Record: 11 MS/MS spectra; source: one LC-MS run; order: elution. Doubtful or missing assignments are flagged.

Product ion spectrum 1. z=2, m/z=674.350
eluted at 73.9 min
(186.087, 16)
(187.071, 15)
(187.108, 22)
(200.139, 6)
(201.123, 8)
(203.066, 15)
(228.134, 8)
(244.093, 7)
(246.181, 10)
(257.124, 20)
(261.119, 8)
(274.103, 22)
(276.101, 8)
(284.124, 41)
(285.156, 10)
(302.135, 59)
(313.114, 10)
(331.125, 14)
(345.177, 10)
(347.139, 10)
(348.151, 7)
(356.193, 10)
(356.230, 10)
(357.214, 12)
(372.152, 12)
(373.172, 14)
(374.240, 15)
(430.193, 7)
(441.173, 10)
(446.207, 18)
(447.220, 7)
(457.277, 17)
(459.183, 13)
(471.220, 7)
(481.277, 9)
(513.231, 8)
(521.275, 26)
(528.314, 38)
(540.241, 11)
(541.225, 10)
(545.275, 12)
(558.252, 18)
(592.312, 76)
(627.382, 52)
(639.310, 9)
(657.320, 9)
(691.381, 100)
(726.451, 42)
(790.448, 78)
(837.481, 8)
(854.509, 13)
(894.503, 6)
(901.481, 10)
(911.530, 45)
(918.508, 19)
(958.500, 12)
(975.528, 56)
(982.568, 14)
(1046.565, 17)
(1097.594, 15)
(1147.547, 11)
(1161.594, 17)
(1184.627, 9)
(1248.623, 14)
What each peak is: 246.181 y2 +VK, 374.240 y3 +Q, 521.275 y4 +M[Oxidation], 592.312 y5 +A, 691.381 y6 +V, 790.448 y7 +V, 918.508 y8 +Q, 975.528 y9 +G, 1046.565 y10 +A, 1161.594 y11 +D, 1248.623 y12 +S, 187.108 b2 +VS, 302.135 b3 +D, 373.172 b4 +A, 430.193 b5 +G, 558.252 b6 +Q, 657.320 b7 +V, 356.230 y3-H2O, 357.214 y3-NH3, 457.277 y4-CH4SO, 528.314 y5-CH4SO, 627.382 y6-CH4SO, 726.451 y7-CH4SO, 854.509 y8-CH4SO, 901.481 y8-NH3, 911.530 y9-CH4SO, 958.500 y9-NH3, 982.568 y10-CH4SO, 1097.594 y11-CH4SO, 1184.627 y12-CH4SO, 284.124 b3-H2O, 540.241 b6-H2O, 541.225 b6-NH3, 639.310 b7-H2O, 345.177 a4, 186.087 int(GQ), 187.071 int(DA), 200.139 int(QV-CO), 203.066 int(SD), 228.134 int(QV), 244.093 int(DAG), 257.124 int(AGQ), 274.103 int(SDA), 276.101 int(M[Oxidation]Q), 285.156 int(GQV), 331.125 int(SDAG), 347.139 int(AM[Oxidation]Q), 356.193 int(AGQV), 372.152 int(DAGQ), 446.207 int(VAM[Oxidation]Q)
Likeliest peptide: VSDAGQVVAM[Oxidation]QVK
Confidence: very high, 99%
Close rivals: n/a
Formula: C56H98N16O20S
Matched intensity: 90%
Protein match: Co-chaperonin GroES (groES, Q8KF03)

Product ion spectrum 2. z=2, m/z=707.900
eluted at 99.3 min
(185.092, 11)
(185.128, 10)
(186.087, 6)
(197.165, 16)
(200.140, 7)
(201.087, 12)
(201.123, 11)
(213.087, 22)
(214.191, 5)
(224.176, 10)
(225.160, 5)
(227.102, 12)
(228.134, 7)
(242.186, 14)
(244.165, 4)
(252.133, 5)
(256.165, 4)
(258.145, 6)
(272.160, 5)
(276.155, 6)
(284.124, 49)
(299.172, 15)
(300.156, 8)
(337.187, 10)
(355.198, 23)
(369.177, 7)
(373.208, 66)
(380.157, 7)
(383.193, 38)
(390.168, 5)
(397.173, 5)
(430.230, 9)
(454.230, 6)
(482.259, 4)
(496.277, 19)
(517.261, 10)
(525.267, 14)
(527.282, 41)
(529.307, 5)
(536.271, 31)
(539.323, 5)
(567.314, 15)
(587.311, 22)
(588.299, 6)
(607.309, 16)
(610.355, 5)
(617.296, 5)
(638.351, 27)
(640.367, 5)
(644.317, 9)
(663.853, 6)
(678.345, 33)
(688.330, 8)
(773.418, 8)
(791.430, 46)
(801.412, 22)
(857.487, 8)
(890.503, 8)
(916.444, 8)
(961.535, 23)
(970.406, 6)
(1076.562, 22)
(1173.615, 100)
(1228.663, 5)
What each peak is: 276.155 y2 +EK, 373.208 y3 +P, 536.271 y4 +Y, 607.309 y5 +A, 678.345 y6 +A, 791.430 y7 +I, 890.503 y8 +V, 961.535 y9 +A, 1076.562 y10 +D, 1173.615 y11 +P, 587.311 y11++, 242.186 b2 +KI, 258.145 y2-H2O, 355.198 y3-H2O, 773.418 y7-H2O, 224.176 b2-H2O, 225.160 b2-NH3, 214.191 a2, 185.092 int(PD-CO), 213.087 int(PD), 227.102 int(PE), 256.165 int(IAA), 284.124 int(PDA), 383.193 int(PDAV), 390.168 int(YPE), 496.277 int(PDAVI), 567.314 int(PDAVIA)
Likeliest peptide: KIPDAVIAAYPEK
Confidence: very high, 99%
Close rivals: n/a
Formula: C66H107N15O19
Matched intensity: 64%
Protein match: Phosphoribosylglycinamide formyltransferase (purN, Q8KFK7)
Probably mixed in: ALNIDLNAAPADSK/2 at m/z 706.87, with 185.128 b2, 299.172 b3, 517.261 y5, 527.282 b5, 588.299 y6, 640.367 b6

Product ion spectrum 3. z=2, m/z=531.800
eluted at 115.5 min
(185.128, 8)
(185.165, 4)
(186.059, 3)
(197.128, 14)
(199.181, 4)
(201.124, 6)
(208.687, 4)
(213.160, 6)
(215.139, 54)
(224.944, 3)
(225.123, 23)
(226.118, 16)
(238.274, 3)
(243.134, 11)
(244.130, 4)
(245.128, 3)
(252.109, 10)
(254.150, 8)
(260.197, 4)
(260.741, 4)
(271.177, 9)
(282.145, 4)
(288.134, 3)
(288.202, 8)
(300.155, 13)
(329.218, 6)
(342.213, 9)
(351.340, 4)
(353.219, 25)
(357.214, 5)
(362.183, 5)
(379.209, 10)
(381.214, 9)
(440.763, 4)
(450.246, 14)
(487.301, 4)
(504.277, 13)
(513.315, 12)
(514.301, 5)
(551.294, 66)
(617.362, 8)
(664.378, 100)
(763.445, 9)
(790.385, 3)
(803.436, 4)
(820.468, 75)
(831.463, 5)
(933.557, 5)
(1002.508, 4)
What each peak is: 379.209 y3 +GFR, 450.246 y4 +A, 551.294 y5 +T, 664.378 y6 +I, 763.445 y7 +V, 820.468 y8 +G, 933.557 y9 +L, 243.134 b2 +EL, 300.155 b3 +G, 362.183 y3-NH3, 803.436 y8-NH3, 225.123 b2-H2O, 282.145 b3-H2O, 381.214 b4-H2O, 215.139 a2, 185.165 int(VI-CO), 213.160 int(VI)
Likeliest peptide: ELGVITAGFR
Confidence: very high, 99%
Close rivals: n/a
Formula: C48H79N13O14
Matched intensity: 65%
Protein match: Transcription termination factor Rho (rho, Q8KFQ8)

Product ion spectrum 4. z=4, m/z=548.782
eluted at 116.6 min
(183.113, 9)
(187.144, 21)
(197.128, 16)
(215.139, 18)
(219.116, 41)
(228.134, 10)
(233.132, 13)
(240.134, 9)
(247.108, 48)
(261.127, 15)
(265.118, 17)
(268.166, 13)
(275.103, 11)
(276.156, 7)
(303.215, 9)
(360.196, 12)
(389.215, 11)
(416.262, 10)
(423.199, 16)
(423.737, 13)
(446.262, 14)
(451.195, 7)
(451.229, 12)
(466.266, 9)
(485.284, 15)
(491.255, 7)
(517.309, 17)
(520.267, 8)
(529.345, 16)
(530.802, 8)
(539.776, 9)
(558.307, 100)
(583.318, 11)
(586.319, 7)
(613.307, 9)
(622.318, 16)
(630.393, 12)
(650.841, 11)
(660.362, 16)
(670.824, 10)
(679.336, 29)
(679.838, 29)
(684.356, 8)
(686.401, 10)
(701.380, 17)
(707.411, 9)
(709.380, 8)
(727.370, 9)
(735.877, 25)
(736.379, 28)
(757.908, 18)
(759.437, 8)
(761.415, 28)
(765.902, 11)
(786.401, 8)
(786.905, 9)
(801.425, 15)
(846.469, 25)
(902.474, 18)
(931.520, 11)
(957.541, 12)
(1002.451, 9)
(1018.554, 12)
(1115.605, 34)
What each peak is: 389.215 y3 +VDR, 517.309 y4 +K, 630.393 y5 +L, 759.437 y6 +E, 846.469 y7 +S, 423.737 y7++, 530.802 y9++ +TL, 709.380 y12++ +VEE, 757.908 y13++ +P, 586.319 y10-H2O++, 650.841 y11-H2O++, 275.103 b2-H2O, 265.118 a2
Likeliest peptide: EYEQKPVEETLSELKVDR
Confidence: high, 90%
Close rivals: n/a
Formula: C95H154N24O35
Matched intensity: 16%
Protein match: Proton transporting ATPase, E1-E2 family (CT1683, Q8KBU9)
Probably mixed in: M[Oxidation]VIGIPSGITEVEKR/3 at m/z 548.97, with 303.215 y2, 360.196 b3, 761.415 y6, 931.520 y8, 1018.554 y9, 1115.605 y10

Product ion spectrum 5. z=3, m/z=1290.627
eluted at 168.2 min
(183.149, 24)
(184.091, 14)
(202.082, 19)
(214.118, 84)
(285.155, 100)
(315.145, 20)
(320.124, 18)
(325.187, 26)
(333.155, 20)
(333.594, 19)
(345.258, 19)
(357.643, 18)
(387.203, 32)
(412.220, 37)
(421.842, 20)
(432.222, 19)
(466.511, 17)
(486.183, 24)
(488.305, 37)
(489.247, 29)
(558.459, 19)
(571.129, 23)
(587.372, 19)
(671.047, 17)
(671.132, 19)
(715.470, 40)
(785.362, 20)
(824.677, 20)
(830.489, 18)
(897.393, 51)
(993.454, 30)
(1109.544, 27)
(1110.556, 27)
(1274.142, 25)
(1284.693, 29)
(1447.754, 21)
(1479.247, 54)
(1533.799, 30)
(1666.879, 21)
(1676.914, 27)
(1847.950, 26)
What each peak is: 488.305 y4, 587.372 y5 +V, 715.470 y6 +K, 830.489 y7 +D, 1533.799 y14, 1847.950 y16 +WQ, 214.118 b2 +VN, 285.155 b3 +A, 432.222 b4 +F, 897.393 b8-NH3, 993.454 b9-H2O, 320.124 int(DGF), 325.187 int(PIN), 333.155 int(NAF), 412.220 int(PINS), 486.183 int(PDSGE)
Likeliest peptide: VNAFYDGFPINSPDSGEIVWQSVNM[Oxidation]NAADKVEVLK
Confidence: high, 90%
Close rivals: n/a
Formula: C173H261N43O56S
Matched intensity: 50%
Protein match: Ferric siderophore receptor, putative, TonB receptor family (CT1953, Q8KB41)

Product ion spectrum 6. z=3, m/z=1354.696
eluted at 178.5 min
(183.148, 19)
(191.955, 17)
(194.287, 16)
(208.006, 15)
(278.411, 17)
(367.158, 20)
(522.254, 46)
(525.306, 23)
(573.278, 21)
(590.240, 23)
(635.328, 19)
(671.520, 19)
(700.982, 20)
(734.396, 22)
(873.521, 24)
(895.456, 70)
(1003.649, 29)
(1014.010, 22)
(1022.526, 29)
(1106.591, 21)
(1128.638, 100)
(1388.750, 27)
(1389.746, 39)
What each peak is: 522.254 y4, 895.456 y7 +PLY, 1388.750 y12, 635.328 b6, 734.396 b7 +V, 525.306 int(PVNLT), 1389.746 y12 iso1
Likeliest peptide: NGHQVVVWTPDFTPEANASVPVNLTPSVPIPLYPDYK
Confidence: low, 60%
Close rivals: n/a

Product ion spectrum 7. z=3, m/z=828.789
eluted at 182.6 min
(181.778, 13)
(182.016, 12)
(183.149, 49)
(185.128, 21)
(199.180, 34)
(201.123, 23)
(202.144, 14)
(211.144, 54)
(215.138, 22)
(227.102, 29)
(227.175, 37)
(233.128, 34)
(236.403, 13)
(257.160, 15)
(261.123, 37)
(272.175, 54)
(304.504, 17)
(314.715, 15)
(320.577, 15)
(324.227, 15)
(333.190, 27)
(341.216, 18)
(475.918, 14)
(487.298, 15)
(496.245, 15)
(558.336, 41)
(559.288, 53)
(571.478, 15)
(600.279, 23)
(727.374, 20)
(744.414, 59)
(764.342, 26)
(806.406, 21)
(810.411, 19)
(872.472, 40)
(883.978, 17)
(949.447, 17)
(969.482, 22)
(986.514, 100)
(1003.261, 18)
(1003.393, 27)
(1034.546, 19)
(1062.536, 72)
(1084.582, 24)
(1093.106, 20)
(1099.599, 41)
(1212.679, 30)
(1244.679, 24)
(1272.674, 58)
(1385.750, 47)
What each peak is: 487.298 y4, 558.336 y5 +A, 744.414 y6 +W, 872.472 y7 +Q, 986.514 y8 +N, 1099.599 y9 +I, 1212.679 y10 +L, 1093.106 y18++, 949.447 b7, 1062.536 b8 +L, 1272.674 b10 +PI, 1385.750 b11 +L, 257.160 y2-NH3, 969.482 y8-NH3, 1084.582 y18-NH3++, 272.175 a2, 1034.546 a8, 1244.679 a10, 183.149 int(LP-CO), 199.180 int(IL-CO), 211.144 int(LP), 227.175 int(IL), 324.227 int(LPI), 341.216 int(LIN)
Likeliest peptide: WIQSYRDLPILINQWANVVR
Confidence: very high, 99%
Close rivals: n/a
Formula: C116H178N32O29
Matched intensity: 62%
Protein match: Proline--tRNA ligase (proS, Q8KCD1)

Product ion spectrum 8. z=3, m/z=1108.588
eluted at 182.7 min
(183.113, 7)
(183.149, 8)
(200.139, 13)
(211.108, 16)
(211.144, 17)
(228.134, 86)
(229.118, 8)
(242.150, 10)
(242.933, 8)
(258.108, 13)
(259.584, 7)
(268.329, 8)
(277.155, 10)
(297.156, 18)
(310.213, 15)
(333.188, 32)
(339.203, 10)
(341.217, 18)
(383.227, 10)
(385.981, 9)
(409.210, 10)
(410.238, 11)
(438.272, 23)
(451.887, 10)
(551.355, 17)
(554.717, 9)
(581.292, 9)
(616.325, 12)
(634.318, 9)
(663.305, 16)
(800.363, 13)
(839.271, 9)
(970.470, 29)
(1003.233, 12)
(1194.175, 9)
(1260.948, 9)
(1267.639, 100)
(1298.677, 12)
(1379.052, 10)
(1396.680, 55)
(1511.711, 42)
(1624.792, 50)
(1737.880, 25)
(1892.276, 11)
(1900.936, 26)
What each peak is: 333.188 y3 +SAR, 663.305 y6 +QSD, 800.363 y7 +H, 970.470 y9 +GL, 1267.639 y12 +PSI, 634.318 y12++, 1396.680 y13 +E, 1511.711 y14 +D, 1624.792 y15 +L, 1737.880 y16 +I, 1900.936 y17 +Y, 228.134 b2 +IN, 341.217 b3 +L, 616.325 b6 +STS, 211.108 b2-NH3, 410.238 b4-H2O, 200.139 a2, 183.149 int(PL-CO), 211.144 int(PL), 229.118 int(LD), 242.150 int(GAI), 277.155 int(IY), 310.213 int(PLV), 438.272 int(PLVGA), 551.355 int(PLVGAI)
Likeliest peptide: INLSTSLGSPLVGAIYILDEPSIGLHQSDSAR
Confidence: high, 90%
Close rivals: n/a
Formula: C146H239N39O49
Matched intensity: 77%
Protein match: UvrABC system protein A (uvrA2, Q8KF05)

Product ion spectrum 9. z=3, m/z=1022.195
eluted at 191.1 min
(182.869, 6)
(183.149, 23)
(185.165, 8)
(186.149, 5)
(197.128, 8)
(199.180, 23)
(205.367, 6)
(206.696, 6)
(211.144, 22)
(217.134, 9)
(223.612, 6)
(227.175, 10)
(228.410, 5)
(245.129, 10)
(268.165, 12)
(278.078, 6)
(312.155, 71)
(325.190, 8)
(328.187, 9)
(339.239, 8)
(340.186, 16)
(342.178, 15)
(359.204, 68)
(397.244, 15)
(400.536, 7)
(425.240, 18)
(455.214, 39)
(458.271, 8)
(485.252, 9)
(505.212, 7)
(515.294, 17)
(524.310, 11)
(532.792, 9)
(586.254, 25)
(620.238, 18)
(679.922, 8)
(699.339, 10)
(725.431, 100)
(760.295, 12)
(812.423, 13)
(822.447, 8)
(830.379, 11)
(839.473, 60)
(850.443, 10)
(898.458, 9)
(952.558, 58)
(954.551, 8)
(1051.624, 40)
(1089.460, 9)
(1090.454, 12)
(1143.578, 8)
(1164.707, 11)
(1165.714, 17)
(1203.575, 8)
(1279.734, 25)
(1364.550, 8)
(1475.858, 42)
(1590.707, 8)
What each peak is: 359.204 y3 +PSR, 458.271 y4 +V, 515.294 y5 +G, 725.431 y7 +PL, 839.473 y8 +N, 952.558 y9 +L, 1051.624 y10 +V, 1164.707 y11 +I, 1279.734 y12 +D, 1475.858 y14 +PV, 227.175 b2 +IL, 812.423 b7, 342.178 y3-NH3, 822.447 y8-NH3, 199.180 a2, 183.149 int(LP-CO), 197.128 int(PV), 211.144 int(LP), 217.134 int(PF-CO), 245.129 int(PF), 268.165 int(PLG), 312.155 int(PVD), 325.190 int(LNP), 328.187 int(VDI), 340.186 int(PIE), 425.240 int(PVDI), 455.214 int(PIED), 505.212 int(PFME), 524.310 int(PVDIV), 586.254 int(PIEDM), 620.238 int(PFMED)
Likeliest peptide: ILPIEDMPFMEDGTPVDIVLNPLGVPSR
Confidence: high, 90%
Close rivals: n/a
Formula: C138H222N32O42S2
Matched intensity: 78%
Protein match: DNA-directed RNA polymerase subunit beta (rpoB, Q8KG15)

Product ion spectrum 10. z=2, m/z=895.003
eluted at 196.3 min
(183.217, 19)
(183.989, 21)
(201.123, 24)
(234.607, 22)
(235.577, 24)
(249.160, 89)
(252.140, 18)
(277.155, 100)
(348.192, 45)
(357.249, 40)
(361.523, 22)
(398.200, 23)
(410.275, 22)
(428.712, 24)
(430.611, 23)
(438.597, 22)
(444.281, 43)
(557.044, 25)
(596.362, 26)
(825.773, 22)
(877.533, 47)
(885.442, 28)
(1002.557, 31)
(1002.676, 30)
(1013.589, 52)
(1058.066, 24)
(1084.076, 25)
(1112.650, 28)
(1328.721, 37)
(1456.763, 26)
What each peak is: 357.249 y3 +PLK, 444.281 y4 +S, 1013.589 y9, 1112.650 y10 +V, 1328.721 y12 +DT, 277.155 b2 +LY, 348.192 b3 +A, 249.160 a2, 201.123 int(TV)
Likeliest peptide: LYALDTVIDDLLSPLK
Confidence: high, 90%
Close rivals: n/a
Formula: C83H137N17O26
Matched intensity: 47%
Protein match: YbhB/YbcL family Raf kinase inhibitor-like protein (CT0600, Q8KET2)

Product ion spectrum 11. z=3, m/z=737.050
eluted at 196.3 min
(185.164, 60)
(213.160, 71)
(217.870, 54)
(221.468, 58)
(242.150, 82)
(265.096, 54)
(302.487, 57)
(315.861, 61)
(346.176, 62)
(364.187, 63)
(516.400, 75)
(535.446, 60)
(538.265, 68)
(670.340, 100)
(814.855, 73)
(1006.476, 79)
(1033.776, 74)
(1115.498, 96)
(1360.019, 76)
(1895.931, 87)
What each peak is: 538.265 y4, 1115.498 y9, 213.160 b2 +IV, 670.340 b7, 185.164 a2
Likeliest peptide: IVEAADAIVLVDEAYVEFSR
Confidence: low, 60%
Close rivals: n/a

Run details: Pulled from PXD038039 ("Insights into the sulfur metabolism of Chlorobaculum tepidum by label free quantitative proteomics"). Sample: Chlorobaculum tepidum TLS. Conditions of this sample: material: whole cell lysate; time: 40 hours post incubation. Proteolytic enzyme: trypsin. Ion dissociation was performed by HCD.